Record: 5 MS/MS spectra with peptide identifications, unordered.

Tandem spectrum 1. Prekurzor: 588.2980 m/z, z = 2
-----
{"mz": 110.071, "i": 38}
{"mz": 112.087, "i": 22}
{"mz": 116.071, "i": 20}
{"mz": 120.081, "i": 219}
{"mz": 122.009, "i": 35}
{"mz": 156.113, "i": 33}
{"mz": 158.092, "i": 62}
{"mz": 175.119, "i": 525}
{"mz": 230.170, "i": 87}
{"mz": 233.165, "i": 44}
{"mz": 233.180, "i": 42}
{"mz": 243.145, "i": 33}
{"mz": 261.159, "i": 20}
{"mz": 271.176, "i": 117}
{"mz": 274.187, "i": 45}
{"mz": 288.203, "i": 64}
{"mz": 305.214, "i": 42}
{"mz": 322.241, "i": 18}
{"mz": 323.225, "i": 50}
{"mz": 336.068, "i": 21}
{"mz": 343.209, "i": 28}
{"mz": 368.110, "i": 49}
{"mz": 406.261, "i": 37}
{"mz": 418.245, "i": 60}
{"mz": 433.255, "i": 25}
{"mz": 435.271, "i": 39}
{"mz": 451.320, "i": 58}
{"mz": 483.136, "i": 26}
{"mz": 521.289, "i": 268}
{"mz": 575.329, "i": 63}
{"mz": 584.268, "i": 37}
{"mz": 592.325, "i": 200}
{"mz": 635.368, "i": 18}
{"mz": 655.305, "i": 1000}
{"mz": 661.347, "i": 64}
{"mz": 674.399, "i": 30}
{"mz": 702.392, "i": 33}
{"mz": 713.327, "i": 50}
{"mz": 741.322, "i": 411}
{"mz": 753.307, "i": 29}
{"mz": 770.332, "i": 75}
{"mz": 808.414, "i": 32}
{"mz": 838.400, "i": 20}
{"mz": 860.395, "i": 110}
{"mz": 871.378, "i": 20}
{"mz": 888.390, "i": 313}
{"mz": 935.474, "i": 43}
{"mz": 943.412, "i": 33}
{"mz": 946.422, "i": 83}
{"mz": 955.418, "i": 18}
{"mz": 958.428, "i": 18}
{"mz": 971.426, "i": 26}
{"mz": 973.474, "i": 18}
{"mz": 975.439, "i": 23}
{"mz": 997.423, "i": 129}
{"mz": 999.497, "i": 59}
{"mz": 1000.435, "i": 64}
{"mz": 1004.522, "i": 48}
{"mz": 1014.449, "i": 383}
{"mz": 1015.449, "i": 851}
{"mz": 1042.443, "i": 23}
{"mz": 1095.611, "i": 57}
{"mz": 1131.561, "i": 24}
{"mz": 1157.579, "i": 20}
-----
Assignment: [+304.2071]-TDAC[+45.9877]FIR, 0.90
Source protein: 26S proteasome regulatory subunit 7 (Psmc2, P46471)
Residues: 233-239
Taxon: Mus musculus
Assignments: y(1) (175.12), y(2) (288.20), y(3) (435.27), y(4) (584.27), y(5) (655.31), y(6) (770.33), b(1) (406.26), b(2) (521.29), b(3) (592.33), b(4) (741.32), b(5) (888.39), y(1)-17 (158.09), y(2)-17 (271.18), y(3)-17 (418.25), y(6)-17 (753.31), a(4) (713.33), a(5) (860.40), int FI-28 (233.17), int FI (261.16), int DAC[+45.9877] (336.07), int AC[+45.9877]F (368.11), int DAC[+45.9877]F (483.14), imm. R-17 (112.09), imm. F (120.08), cleaved tag (305.21)

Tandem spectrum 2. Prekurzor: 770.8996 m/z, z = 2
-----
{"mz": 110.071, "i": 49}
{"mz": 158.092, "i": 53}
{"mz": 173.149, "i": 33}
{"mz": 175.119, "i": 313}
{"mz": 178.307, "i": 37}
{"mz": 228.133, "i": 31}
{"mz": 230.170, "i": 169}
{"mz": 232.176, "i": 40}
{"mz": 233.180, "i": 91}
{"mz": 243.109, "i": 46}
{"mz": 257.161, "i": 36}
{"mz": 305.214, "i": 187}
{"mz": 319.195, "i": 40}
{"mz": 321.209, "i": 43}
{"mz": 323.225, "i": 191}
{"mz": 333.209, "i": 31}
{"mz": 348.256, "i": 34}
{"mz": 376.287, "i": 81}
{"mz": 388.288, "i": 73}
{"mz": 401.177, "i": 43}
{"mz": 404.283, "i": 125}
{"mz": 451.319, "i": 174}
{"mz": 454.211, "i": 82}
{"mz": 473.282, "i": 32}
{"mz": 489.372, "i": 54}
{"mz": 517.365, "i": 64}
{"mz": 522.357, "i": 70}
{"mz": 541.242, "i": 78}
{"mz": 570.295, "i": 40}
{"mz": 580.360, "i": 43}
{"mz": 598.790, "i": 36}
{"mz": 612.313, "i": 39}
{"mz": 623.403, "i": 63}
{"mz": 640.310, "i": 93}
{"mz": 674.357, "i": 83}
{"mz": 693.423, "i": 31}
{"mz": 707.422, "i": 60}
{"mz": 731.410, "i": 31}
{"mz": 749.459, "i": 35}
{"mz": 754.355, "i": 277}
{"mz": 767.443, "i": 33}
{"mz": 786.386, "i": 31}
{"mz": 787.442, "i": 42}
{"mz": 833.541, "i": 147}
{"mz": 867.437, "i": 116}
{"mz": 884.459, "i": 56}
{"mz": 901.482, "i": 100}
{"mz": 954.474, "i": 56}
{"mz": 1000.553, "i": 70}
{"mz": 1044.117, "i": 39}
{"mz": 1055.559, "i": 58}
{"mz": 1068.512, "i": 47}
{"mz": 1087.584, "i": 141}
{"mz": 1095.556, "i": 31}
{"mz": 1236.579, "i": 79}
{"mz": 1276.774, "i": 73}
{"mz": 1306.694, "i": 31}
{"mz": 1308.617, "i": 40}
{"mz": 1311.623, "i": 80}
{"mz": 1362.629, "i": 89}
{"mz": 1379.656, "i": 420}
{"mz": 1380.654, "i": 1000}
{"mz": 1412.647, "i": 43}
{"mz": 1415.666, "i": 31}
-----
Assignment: [+304.2071]-C[+45.9877]SVNISNQAVR, 0.90
Source protein: PDZ and LIM domain protein 2 (Pdlim2, Q8R1G6)
Residues: 286-296
Taxon: Mus musculus
Assignments: y(1) (175.12), y(4) (473.28), y(6) (674.36), y(7) (787.44), y(8) (901.48), y(9) (1000.55), y(10) (1087.58), b(1) (454.21), b(2) (541.24), b(3) (640.31), b(4) (754.36), b(5) (867.44), b(6) (954.47), b(7) (1068.51), y(1)-17 (158.09), y(2)-17 (257.16), y(5)-17 (570.30), y(8)-17 (884.46), a(3) (612.31), int SNQA (401.18), cleaved tag (305.21)

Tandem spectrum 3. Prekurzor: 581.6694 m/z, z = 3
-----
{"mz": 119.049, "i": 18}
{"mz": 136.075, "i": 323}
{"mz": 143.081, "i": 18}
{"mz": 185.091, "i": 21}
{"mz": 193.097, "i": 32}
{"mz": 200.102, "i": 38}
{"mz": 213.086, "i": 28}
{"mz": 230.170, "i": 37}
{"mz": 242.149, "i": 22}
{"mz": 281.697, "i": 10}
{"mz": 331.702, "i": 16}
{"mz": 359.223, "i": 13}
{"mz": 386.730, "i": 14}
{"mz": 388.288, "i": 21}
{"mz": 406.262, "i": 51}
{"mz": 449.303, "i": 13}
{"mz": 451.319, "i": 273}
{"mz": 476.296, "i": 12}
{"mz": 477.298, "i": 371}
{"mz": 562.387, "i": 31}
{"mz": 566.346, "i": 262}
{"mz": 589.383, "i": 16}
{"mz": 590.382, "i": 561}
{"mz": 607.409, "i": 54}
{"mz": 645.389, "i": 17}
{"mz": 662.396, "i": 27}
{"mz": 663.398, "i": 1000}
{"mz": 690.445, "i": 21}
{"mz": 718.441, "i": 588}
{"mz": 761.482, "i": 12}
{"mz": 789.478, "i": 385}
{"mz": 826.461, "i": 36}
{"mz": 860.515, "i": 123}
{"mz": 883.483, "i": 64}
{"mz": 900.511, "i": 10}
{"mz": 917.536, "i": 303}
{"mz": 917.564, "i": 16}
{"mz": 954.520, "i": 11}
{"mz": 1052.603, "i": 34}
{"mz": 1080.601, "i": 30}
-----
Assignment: (+304.21)-TAIQAAGYPDK(+304.21), 0.99
PTMs: a TMTpro tag on the N-terminus and a TMTpro tag on K11
Calculated mass: 1741.9860 Da
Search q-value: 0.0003
Source protein: Beta-enolase (Eno3, P21550)
Residues: 229-239
Taxon: Mus musculus
Assignments: y(1) (451.32), y(2) (566.35), y(3) (663.40), y(4) (826.46), y(5) (883.48), y(6) (954.52), b(1) (406.26), b(2) (477.30), b(3) (590.38), b(4) (718.44), b(5) (789.48), b(6) (860.52), b(7) (917.54), b(8) (1080.60), y(3)-18 (645.39), b(7)-17 (900.51), a(2) (449.30), a(3) (562.39), a(4) (690.45), a(5) (761.48), a(8) (1052.60), int AA (143.08), int PD-28 (185.09), int QA (200.10), int PD (213.09), int IQ (242.15), imm. Y (136.08)

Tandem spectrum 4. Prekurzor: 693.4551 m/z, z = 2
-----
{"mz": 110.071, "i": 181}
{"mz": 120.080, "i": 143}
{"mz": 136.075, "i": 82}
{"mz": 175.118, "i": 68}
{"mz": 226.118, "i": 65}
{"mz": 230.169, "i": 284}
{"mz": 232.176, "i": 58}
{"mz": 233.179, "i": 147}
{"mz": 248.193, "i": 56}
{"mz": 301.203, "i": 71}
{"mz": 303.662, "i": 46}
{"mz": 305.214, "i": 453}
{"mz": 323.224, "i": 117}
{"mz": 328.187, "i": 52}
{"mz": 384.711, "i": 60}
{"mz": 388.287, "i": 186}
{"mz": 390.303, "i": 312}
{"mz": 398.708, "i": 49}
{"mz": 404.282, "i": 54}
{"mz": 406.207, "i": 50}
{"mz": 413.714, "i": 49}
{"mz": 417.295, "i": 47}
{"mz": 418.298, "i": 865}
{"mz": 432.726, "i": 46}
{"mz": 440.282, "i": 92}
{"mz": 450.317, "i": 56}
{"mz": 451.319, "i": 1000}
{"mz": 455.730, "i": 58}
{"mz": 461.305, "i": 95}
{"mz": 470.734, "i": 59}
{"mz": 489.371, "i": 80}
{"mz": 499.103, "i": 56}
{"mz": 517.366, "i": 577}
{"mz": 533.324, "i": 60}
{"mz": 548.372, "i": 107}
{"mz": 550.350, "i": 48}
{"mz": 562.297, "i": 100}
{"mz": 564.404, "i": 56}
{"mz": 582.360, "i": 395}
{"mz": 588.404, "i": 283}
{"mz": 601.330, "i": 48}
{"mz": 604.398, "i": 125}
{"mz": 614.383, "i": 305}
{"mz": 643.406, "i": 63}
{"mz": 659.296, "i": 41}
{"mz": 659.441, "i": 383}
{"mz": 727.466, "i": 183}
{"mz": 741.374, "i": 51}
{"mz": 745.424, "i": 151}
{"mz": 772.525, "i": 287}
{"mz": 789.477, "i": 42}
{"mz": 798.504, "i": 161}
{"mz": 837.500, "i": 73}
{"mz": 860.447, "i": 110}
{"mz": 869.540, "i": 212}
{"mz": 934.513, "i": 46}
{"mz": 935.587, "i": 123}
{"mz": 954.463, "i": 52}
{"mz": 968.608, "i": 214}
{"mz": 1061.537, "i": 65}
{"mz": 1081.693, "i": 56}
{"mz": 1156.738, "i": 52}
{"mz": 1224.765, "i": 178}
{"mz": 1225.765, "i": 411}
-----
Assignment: (+304.21)-LVAALYK(+304.21), 0.90 or (+304.21)-IVAAIYK(+304.21), 0.05
The I/L forms fit the peaks equally well.
PTMs: a TMTpro tag on the N-terminus and a TMTpro tag on K7
Calculated mass: 1384.8939 Da
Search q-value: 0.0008
Assignments for the first candidate: y(1) (451.32), y(2) (614.38), y(3) (727.47), y(4) (798.50), y(5) (869.54), y(6) (968.61), b(1) (418.30), b(2) (517.37), b(3) (588.40), b(4) (659.44), b(5) (772.53), b(6) (935.59), a(1) (390.30), a(2) (489.37), imm. Y (136.08), cleaved tag (305.21)

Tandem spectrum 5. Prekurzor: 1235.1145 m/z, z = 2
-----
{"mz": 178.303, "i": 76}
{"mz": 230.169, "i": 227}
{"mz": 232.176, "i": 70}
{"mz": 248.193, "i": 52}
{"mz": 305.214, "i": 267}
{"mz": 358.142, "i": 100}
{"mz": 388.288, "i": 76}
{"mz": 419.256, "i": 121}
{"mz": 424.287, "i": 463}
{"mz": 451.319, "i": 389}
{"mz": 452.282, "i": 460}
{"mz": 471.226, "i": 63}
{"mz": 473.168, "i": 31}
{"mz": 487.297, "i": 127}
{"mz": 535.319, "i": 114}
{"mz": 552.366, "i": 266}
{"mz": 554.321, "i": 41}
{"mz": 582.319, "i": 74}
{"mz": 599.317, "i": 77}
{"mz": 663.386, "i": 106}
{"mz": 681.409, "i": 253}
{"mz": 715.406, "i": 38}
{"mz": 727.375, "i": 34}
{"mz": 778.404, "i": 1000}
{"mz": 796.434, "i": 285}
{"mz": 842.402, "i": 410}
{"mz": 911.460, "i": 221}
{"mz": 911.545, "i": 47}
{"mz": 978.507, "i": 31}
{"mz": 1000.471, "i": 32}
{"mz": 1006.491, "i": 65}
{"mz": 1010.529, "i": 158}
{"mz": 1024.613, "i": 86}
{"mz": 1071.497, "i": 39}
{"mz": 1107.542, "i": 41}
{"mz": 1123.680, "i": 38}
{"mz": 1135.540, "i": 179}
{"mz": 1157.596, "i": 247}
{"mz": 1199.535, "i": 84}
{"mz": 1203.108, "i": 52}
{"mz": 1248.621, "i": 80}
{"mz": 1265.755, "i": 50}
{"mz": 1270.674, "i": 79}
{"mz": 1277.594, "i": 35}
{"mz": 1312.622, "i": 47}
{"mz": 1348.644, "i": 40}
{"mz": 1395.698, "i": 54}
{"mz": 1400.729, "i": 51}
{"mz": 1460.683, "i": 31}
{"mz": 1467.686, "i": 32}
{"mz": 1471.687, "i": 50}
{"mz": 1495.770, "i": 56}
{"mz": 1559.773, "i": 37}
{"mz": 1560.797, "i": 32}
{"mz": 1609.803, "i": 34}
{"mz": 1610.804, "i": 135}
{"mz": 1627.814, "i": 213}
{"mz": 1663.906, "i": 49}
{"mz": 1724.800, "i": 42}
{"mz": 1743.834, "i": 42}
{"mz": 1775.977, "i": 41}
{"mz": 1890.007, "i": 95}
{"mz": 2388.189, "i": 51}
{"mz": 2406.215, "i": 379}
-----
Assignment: (+304.21)-FM(+15.99)QDPMEIFVDDETK(+304.21), 0.99
PTMs: a TMTpro tag on the N-terminus, oxidation on M2 and a TMTpro tag on K15
Calculated mass: 2468.2100 Da
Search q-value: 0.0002
Source protein: Spliceosome RNA helicase Ddx39b (Ddx39b, Q9Z1N5)
Residues: 242-256
Taxon: Mus musculus
Assignments: y(1) (451.32), y(2) (552.37), y(3) (681.41), y(4) (796.43), y(5) (911.46), y(6) (1010.53), y(7) (1157.60), y(8) (1270.67), y(11) (1627.81), b(1) (452.28), b(2) (599.32), b(3) (727.38), b(4) (842.40), b(7) (1199.54), b(8) (1312.62), y(11)-18 (1609.80), y(14)-18^2 (1000.47), b(2)-64 (535.32), b(4)-64 (778.40), b(6)-64 (1006.49), b(7)-64 (1135.54), b(8)-64 (1248.62), b(9)-64 (1395.70), b(12)-64 (1724.80), a(1) (424.29), prec-64^2 (1203.11), int PME (358.14), int PMEI (471.23), int DPME (473.17), cleaved tag (305.21)

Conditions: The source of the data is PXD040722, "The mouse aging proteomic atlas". Species of origin: Mus musculus. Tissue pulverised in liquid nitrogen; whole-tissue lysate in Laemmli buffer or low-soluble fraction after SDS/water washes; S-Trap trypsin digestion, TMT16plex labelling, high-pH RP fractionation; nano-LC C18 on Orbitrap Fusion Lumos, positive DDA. Enzymatic digestion was performed using trypsin. Which instrument? Orbitrap Fusion Lumos.